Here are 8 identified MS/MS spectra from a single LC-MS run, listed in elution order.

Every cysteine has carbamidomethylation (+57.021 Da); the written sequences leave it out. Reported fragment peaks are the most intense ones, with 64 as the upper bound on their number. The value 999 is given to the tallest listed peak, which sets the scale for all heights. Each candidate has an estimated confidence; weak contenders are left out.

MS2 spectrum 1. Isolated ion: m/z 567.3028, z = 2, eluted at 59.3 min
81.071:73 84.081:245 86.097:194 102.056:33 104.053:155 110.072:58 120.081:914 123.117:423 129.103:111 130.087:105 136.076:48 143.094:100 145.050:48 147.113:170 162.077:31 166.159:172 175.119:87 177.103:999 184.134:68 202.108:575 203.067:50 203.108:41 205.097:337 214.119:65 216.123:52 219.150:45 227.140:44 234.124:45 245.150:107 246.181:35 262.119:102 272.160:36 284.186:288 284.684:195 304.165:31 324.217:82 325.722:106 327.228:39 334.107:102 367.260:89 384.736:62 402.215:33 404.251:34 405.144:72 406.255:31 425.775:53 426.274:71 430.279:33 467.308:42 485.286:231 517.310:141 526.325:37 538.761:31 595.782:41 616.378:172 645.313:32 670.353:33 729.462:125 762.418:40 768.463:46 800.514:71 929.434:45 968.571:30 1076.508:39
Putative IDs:
* SDMALVSAAIR, probability 90%
Matched peaks:
81.071 73 none
84.081 245 none
86.097 194 imm L/I
102.056 33 none
104.053 155 imm M
110.072 58 none
120.081 914 none
123.117 423 none
129.103 111 none
130.087 105 none
136.076 48 none
143.094 100 none
145.050 48 none
147.113 170 none
162.077 31 none
166.159 172 none
175.119 87 y1+
177.103 999 none
184.134 68 none
202.108 575 none
203.067 50 b2+
203.108 41 none
205.097 337 none
214.119 65 none
216.123 52 none
219.150 45 none
227.140 44 none
234.124 45 none
245.150 107 none
246.181 35 none
262.119 102 none
272.160 36 none
284.186 288 none
284.684 195 none
304.165 31 none
324.217 82 none
325.722 106 none
327.228 39 none
334.107 102 b3+
367.260 89 none
384.736 62 none
402.215 33 none
404.251 34 none
405.144 72 b4+
406.255 31 none
425.775 53 none
426.274 71 none
430.279 33 y4+
467.308 42 none
485.286 231 none
517.310 141 y5+
526.325 37 none
538.761 31 none
595.782 41 none
616.378 172 y6+
645.313 32 none
670.353 33 none
729.462 125 y7+
762.418 40 none
768.463 46 none
800.514 71 none
929.434 45 none
968.571 30 none
1076.508 39 none

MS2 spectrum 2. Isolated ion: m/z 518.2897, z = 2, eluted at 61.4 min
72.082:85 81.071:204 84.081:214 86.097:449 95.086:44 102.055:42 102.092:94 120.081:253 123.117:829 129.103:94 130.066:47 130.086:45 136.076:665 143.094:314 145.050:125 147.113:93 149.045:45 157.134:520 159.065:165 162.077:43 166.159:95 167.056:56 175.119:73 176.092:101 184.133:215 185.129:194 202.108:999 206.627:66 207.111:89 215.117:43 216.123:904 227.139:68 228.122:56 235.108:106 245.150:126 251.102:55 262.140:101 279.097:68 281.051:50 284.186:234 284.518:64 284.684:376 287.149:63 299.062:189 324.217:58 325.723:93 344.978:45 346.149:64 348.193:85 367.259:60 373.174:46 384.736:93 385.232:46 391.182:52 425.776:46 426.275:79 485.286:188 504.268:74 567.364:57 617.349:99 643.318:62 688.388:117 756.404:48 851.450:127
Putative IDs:
* ALYALLEDK, probability 99%
Matched peaks:
72.082 85 none
81.071 204 none
84.081 214 imm K-NH3
86.097 449 imm L/I
95.086 44 none
102.055 42 imm E
102.092 94 none
120.081 253 none
123.117 829 none
129.103 94 y1-H2O+
130.066 47 none
130.086 45 y1-NH3+
136.076 665 imm Y
143.094 314 none
145.050 125 none
147.113 93 y1+
149.045 45 none
157.134 520 a2+
159.065 165 none
162.077 43 none
166.159 95 none
167.056 56 none
175.119 73 none
176.092 101 none
184.133 215 none
185.129 194 b2+
202.108 999 none
206.627 66 none
207.111 89 none
215.117 43 none
216.123 904 none
227.139 68 none
228.122 56 none
235.108 106 none
245.150 126 none
251.102 55 none
262.140 101 y2+
279.097 68 none
281.051 50 none
284.186 234 none
284.518 64 none
284.684 376 none
287.149 63 none
299.062 189 none
324.217 58 none
325.723 93 none
344.978 45 none
346.149 64 none
348.193 85 b3+
367.259 60 none
373.174 46 y3-H2O+
384.736 93 none
385.232 46 none
391.182 52 y3+
425.776 46 none
426.275 79 none
485.286 188 none
504.268 74 y4+
567.364 57 none
617.349 99 y5+
643.318 62 none
688.388 117 y6+
756.404 48 none
851.450 127 y7+

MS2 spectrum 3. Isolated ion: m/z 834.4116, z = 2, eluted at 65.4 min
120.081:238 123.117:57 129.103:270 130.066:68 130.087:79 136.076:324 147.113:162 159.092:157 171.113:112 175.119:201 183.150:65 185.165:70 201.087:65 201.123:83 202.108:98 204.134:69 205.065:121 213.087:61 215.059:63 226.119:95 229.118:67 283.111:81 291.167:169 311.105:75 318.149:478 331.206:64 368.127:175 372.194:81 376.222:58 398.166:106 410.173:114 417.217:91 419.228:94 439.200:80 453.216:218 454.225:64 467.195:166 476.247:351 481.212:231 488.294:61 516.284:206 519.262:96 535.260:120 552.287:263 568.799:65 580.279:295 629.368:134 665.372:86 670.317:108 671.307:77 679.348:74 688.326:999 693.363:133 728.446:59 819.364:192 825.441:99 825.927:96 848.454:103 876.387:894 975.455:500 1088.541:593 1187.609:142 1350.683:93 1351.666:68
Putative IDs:
* LGM[Oxidation]YVLVGMPDGQSGK, probability 99%
Matched peaks:
120.081 238 none
123.117 57 none
129.103 270 y1-H2O+
130.066 68 none
130.087 79 y1-NH3+
136.076 324 imm Y
147.113 162 y1+
159.092 157 none
171.113 112 b2+
175.119 201 none
183.150 65 none
185.165 70 none
201.087 65 none
201.123 83 none
202.108 98 none
204.134 69 y2+
205.065 121 internal-GM[Oxidation]
213.087 61 internal-PD
215.059 63 none
226.119 95 none
229.118 67 none
283.111 81 internal-M[Oxidation]Y-CO
291.167 169 y3+
311.105 75 internal-M[Oxidation]Y
318.149 478 b3+
331.206 64 none
368.127 175 internal-GM[Oxidation]Y
372.194 81 none
376.222 58 internal-YVL
398.166 106 internal-PDGQ
410.173 114 internal-M[Oxidation]YV
417.217 91 none
419.228 94 y4+
439.200 80 none
453.216 218 a4+
454.225 64 none
467.195 166 internal-GM[Oxidation]YV
476.247 351 y5+
481.212 231 b4+
488.294 61 none
516.284 206 b5-CH4SO+
519.262 96 none
535.260 120 none
552.287 263 a5+
568.799 65 none
580.279 295 b5+
629.368 134 b6-CH4SO+
665.372 86 a6+
670.317 108 y7-H2O+
671.307 77 y7-NH3+
679.348 74 none
688.326 999 y7+
693.363 133 b6+
728.446 59 none
819.364 192 y8+
825.441 99 none
825.927 96 none
848.454 103 none
876.387 894 y9+
975.455 500 y10+
1088.541 593 y11+
1187.609 142 y12+
1350.683 93 y13+
1351.666 68 none

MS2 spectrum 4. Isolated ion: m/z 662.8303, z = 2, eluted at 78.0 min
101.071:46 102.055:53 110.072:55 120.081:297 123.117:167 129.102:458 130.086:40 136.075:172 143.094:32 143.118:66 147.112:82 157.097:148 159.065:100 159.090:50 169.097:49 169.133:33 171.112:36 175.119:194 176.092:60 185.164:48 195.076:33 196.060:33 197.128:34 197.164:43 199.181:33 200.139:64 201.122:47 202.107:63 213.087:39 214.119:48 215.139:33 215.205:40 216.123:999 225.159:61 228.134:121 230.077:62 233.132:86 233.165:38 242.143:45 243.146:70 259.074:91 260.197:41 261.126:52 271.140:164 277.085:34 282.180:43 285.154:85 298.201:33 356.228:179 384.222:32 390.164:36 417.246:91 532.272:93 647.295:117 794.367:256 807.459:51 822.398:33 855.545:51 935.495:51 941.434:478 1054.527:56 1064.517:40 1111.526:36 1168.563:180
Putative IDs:
* GVGGIFFDDLER, probability 99%
Matched peaks:
101.071 46 none
102.055 53 imm E
110.072 55 none
120.081 297 imm F
123.117 167 none
129.102 458 a2+
130.086 40 none
136.075 172 none
143.094 32 none
143.118 66 internal-GI-CO
147.112 82 none
157.097 148 b2+
159.065 100 none
159.090 50 none
169.097 49 none
169.133 33 none
171.112 36 internal-GI
175.119 194 y1+
176.092 60 none
185.164 48 none
195.076 33 none
196.060 33 none
197.128 34 none
197.164 43 none
199.181 33 none
200.139 64 none
201.122 47 none
202.107 63 none
213.087 39 none
214.119 48 b3+
215.139 33 none
215.205 40 none
216.123 999 none
225.159 61 none
228.134 121 internal-GGI
230.077 62 none
233.132 86 none
233.165 38 none
242.143 45 none
243.146 70 a4+
259.074 91 none
260.197 41 none
261.126 52 none
271.140 164 b4+
277.085 34 none
282.180 43 none
285.154 85 none
298.201 33 none
356.228 179 a5+
384.222 32 b5+
390.164 36 none
417.246 91 y3+
532.272 93 y4+
647.295 117 y5+
794.367 256 y6+
807.459 51 none
822.398 33 none
855.545 51 none
935.495 51 none
941.434 478 y7+
1054.527 56 y8+
1064.517 40 none
1111.526 36 none
1168.563 180 y10+

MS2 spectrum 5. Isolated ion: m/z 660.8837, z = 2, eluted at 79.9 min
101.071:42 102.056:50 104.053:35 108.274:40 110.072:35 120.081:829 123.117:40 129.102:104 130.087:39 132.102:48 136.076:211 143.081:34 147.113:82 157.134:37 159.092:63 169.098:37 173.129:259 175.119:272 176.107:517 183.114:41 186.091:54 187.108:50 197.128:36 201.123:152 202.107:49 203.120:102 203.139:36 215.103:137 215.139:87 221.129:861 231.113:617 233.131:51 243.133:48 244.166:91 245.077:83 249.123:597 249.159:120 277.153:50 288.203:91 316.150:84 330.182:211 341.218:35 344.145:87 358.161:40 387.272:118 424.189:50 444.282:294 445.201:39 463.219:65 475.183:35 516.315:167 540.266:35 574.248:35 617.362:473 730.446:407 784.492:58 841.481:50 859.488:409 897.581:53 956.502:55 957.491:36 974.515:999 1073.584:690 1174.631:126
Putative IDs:
* LYM[Oxidation]INLIPSLK, probability 90%
Matched peaks:
101.071 42 none
102.056 50 none
104.053 35 imm M
108.274 40 none
110.072 35 none
120.081 829 none
123.117 40 none
129.102 104 y1-H2O+
130.087 39 y1-NH3+
132.102 48 none
136.076 211 imm Y
143.081 34 none
147.113 82 y1+
157.134 37 none
159.092 63 none
169.098 37 none
173.129 259 none
175.119 272 none
176.107 517 none
183.114 41 none
186.091 54 none
187.108 50 none
197.128 36 none
201.123 152 none
202.107 49 none
203.120 102 none
203.139 36 none
215.103 137 none
215.139 87 none
221.129 861 none
231.113 617 none
233.131 51 none
243.133 48 none
244.166 91 none
245.077 83 none
249.123 597 none
249.159 120 a2+
277.153 50 b2+
288.203 91 none
316.150 84 none
330.182 211 none
341.218 35 none
344.145 87 none
358.161 40 none
387.272 118 none
424.189 50 b3+
444.282 294 y4+
445.201 39 none
463.219 65 none
475.183 35 none
516.315 167 none
540.266 35 none
574.248 35 none
617.362 473 none
730.446 407 none
784.492 58 y7+
841.481 50 none
859.488 409 none
897.581 53 y8+
956.502 55 none
957.491 36 none
974.515 999 none
1073.584 690 none
1174.631 126 none
Probably co-isolated: FTVDELTEVIR/2 at m/z 661.35, with y1+ 175.119, b2+ 249.123, y2+ 288.203, y3+ 387.272, b4+ 463.219, y4+ 516.315, y5+ 617.362, y6+ 730.446, y7+ 859.488, y8+ 974.515, y9+ 1073.584, y10+ 1174.631

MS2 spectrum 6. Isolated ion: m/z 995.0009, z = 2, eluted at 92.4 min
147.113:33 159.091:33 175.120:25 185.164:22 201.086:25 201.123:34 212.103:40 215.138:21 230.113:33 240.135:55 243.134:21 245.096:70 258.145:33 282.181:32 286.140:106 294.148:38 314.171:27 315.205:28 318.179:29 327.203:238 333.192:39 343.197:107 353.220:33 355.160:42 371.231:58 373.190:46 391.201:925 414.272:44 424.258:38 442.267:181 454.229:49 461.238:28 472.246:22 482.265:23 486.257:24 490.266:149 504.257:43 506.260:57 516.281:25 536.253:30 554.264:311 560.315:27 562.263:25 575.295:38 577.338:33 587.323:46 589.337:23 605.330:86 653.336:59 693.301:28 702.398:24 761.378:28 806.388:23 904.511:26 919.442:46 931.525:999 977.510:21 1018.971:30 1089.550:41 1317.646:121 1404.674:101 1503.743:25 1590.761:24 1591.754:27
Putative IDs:
* LGDLSVSPMGLGTWAWGNK, probability 90%
Matched peaks:
147.113 33 y1+
159.091 33 imm W
175.120 25 none
185.164 22 none
201.086 25 none
201.123 34 none
212.103 40 none
215.138 21 none
230.113 33 none
240.135 55 none
243.134 21 none
245.096 70 none
258.145 33 a3+
282.181 32 none
286.140 106 b3+
294.148 38 none
314.171 27 none
315.205 28 none
318.179 29 y3+
327.203 238 none
333.192 39 none
343.197 107 none
353.220 33 none
355.160 42 none
371.231 58 none
373.190 46 none
391.201 925 none
414.272 44 none
424.258 38 none
442.267 181 none
454.229 49 none
461.238 28 none
472.246 22 none
482.265 23 none
486.257 24 b5+
490.266 149 none
504.257 43 y4+
506.260 57 none
516.281 25 none
536.253 30 none
554.264 311 none
560.315 27 none
562.263 25 none
575.295 38 y5+
577.338 33 none
587.323 46 none
589.337 23 none
605.330 86 none
653.336 59 none
693.301 28 none
702.398 24 none
761.378 28 y6+
806.388 23 none
904.511 26 none
919.442 46 y8+
931.525 999 none
977.510 21 none
1018.971 30 none
1089.550 41 y10+
1317.646 121 y12+
1404.674 101 y13+
1503.743 25 y14+
1590.761 24 none
1591.754 27 none

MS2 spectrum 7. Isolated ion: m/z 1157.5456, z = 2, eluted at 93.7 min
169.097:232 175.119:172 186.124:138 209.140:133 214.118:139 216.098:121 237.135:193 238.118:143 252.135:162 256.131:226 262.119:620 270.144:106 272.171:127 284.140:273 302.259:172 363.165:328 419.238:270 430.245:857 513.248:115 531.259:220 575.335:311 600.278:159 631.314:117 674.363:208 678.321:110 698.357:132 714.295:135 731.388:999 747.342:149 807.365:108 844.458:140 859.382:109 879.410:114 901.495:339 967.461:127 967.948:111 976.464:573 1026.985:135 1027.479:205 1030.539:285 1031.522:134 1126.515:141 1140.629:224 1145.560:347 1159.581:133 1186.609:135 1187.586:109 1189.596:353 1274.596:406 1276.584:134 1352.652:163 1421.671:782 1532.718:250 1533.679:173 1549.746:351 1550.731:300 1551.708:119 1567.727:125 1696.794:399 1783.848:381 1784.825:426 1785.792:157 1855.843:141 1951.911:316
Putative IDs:
* FNTPASFQFEDEGIGPFPWK, probability 99%
Matched peaks:
169.097 232 internal-PA
175.119 172 none
186.124 138 none
209.140 133 none
214.118 139 none
216.098 121 internal-NT
237.135 193 none
238.118 143 internal-PAS-H2O
252.135 162 internal-TPA-H2O
256.131 226 internal-PAS
262.119 620 b2+
270.144 106 internal-TPA
272.171 127 none
284.140 273 internal-PW
302.259 172 none
363.165 328 b3+
419.238 270 none
430.245 857 y3+
513.248 115 b5-H2O+
531.259 220 b5+
575.335 311 none
600.278 159 b6-H2O+
631.314 117 none
674.363 208 y5+
678.321 110 internal-PASFQF
698.357 132 none
714.295 135 none
731.388 999 y6+
747.342 149 b7-H2O+
807.365 108 none
844.458 140 y7+
859.382 109 none
879.410 114 none
901.495 339 y8+
967.461 127 y17-H2O++
967.948 111 y17-NH3++
976.464 573 y17++
1026.985 135 y18++
1027.479 205 y18++ 13C
1030.539 285 y9+
1031.522 134 none
1126.515 141 none
1140.629 224 none
1145.560 347 y10+
1159.581 133 none
1186.609 135 none
1187.586 109 none
1189.596 353 none
1274.596 406 y11+
1276.584 134 none
1352.652 163 none
1421.671 782 y12+
1532.718 250 y13-NH3+
1533.679 173 none
1549.746 351 y13+
1550.731 300 none
1551.708 119 none
1567.727 125 none
1696.794 399 y14+
1783.848 381 y15+
1784.825 426 none
1785.792 157 none
1855.843 141 none
1951.911 316 y17+

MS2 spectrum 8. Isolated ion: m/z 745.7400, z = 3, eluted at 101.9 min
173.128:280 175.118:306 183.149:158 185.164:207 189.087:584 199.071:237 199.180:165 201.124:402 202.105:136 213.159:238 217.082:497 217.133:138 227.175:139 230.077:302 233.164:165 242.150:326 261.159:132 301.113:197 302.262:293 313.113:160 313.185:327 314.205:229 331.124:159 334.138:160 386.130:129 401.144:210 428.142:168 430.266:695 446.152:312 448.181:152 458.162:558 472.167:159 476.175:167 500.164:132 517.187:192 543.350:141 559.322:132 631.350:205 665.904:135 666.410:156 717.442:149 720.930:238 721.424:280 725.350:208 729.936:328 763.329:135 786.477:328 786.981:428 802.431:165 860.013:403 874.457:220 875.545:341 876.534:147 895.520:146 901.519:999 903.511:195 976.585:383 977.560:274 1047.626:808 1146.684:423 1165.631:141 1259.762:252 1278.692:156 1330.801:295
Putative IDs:
* DTNDAFIQALVATGFKLPSVK, probability 99%
Matched peaks:
173.128 280 none
175.118 306 none
183.149 158 none
185.164 207 internal-LV-CO
189.087 584 a2+
199.071 237 b2-H2O+
199.180 165 none
201.124 402 none
202.105 136 none
213.159 238 internal-LV
217.082 497 b2+
217.133 138 none
227.175 139 none
230.077 302 internal-ND
233.164 165 internal-FI-CO
242.150 326 internal-IQ
261.159 132 internal-FI
301.113 197 internal-NDA
302.262 293 none
313.113 160 b3-H2O+
313.185 327 internal-IQA
314.205 229 none
331.124 159 b3+
334.138 160 internal-DAF
386.130 129 none
401.144 210 none
428.142 168 b4-H2O+
430.266 695 y4+
446.152 312 b4+
448.181 152 internal-NDAF
458.162 558 none
472.167 159 none
476.175 167 none
500.164 132 b5-NH3+
517.187 192 b5+
543.350 141 y5+
559.322 132 none
631.350 205 none
665.904 135 y13++
666.410 156 y13++ 13C
717.442 149 none
720.930 238 y14-H2O++
721.424 280 y14-NH3++
725.350 208 none
729.936 328 y14++
763.329 135 none
786.477 328 y15++
786.981 428 y15++ 13C
802.431 165 none
860.013 403 y16++
874.457 220 none
875.545 341 y8+
876.534 147 none
895.520 146 y17++
901.519 999 none
903.511 195 none
976.585 383 y9+
977.560 274 none
1047.626 808 y10+
1146.684 423 y11+
1165.631 141 none
1259.762 252 y12+
1278.692 156 none
1330.801 295 y13+

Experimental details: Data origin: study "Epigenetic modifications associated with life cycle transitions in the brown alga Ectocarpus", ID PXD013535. Origin (species): Ectocarpus siliculosus. The proteins had been digested by trypsin. Instrument = Q Exactive HF-X; fragmentation = HCD.